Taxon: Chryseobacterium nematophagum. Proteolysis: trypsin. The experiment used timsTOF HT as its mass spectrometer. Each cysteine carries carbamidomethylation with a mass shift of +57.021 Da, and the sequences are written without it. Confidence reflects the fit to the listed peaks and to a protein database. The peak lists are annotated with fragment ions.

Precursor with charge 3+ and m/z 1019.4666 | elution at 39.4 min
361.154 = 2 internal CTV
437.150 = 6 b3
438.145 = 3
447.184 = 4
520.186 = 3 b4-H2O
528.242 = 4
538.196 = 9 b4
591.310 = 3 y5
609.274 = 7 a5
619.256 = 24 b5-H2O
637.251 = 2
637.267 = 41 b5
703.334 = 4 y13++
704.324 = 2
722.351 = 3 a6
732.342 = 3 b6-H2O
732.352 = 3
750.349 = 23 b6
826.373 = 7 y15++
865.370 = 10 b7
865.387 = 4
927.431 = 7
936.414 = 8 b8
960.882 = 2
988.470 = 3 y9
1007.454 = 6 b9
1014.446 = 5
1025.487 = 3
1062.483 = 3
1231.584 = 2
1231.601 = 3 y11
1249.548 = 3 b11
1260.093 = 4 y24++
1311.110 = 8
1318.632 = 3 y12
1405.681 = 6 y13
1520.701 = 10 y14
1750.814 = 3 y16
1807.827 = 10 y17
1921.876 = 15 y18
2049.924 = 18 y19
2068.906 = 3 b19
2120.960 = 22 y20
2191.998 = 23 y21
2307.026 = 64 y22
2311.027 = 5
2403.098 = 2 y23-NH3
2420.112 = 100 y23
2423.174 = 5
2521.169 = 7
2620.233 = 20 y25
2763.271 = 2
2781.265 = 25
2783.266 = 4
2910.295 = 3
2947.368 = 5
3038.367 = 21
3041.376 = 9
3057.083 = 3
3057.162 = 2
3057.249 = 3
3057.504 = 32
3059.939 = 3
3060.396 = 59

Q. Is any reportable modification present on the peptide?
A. No, none.

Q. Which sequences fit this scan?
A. FECTVIDAAQNGVMDSSSRPNADDSTLR
Certainty: confident, 99%

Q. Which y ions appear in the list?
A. y5, y9, y11, y12, y13, y14, y15, y16, y17, y18, y19, y20, y21, y22, y23, y24 and y25.

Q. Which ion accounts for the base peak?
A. For m/z 2420.112, the assignment is y23: the last 23 residues (IDAAQNGVMDSSSRPNADDSTLR), charge 1+.

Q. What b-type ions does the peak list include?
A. b3, b4, b5, b6, b7, b8, b9, b11 and b19.